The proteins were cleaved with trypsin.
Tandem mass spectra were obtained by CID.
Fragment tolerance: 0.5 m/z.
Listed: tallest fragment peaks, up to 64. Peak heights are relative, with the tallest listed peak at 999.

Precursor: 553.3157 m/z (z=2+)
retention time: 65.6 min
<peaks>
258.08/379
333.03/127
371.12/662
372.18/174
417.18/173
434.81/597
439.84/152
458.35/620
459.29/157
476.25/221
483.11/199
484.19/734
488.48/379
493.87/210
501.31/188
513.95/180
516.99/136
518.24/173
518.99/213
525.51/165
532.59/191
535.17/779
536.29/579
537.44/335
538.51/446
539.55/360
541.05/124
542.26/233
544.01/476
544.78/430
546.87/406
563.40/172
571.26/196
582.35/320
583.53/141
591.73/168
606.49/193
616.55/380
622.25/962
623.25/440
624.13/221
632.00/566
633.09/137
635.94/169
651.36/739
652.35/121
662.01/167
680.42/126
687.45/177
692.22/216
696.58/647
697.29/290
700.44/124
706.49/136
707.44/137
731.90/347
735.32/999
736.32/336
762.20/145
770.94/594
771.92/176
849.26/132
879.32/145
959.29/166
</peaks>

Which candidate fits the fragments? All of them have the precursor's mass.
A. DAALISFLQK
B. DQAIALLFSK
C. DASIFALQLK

Selected: A, DAALISFLQK. Looking at matched b and y ions, we get 8 for A, 2 for B and 3 for C.

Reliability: 98%
Marked peaks:
mz,ion
258.08,b3+
371.12,b4+
372.18,b4+ 13C
484.19,b5+
518.24,y4-NH3+
535.17,y4+
544.01,prec-H2O++
571.26,b6+
622.25,y5+
623.25,y5+ 13C
735.32,y6+
736.32,y6+ 13C
959.29,b9+